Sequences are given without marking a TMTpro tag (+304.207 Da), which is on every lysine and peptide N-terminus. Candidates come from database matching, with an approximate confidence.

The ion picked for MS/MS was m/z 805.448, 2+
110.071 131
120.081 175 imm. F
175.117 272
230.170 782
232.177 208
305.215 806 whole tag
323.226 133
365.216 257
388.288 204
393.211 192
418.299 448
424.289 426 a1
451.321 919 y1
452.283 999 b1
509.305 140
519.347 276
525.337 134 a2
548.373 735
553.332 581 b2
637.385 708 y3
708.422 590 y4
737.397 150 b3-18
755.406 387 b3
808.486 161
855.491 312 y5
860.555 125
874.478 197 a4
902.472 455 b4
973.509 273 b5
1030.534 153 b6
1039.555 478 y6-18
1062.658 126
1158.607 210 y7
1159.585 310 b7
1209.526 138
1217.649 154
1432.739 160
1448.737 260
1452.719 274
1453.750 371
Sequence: FTW[+15.9949]FAGEK
ID confidence: 90%
Mods: oxidation on W3
Elemental formula: C65[13C]14H114N12[15N]4O19
Share of listed intensity explained: 60%
Cleavages seen: 7 of 7
Protein: Glutathione S-transferase Mu 5 (Gstm5, P48774)
Location: 148-155
Species: Mus musculus
Order not shown by the fragments: none

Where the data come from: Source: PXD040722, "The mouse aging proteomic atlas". Taxonomy: Mus musculus. Recorded for this sample: strain: C57BL/6J; genotype: wild type; mixed in run: ages 6, 15, 24 and 30 months. Digestion enzyme: trypsin. Source instrument: Orbitrap Fusion Lumos.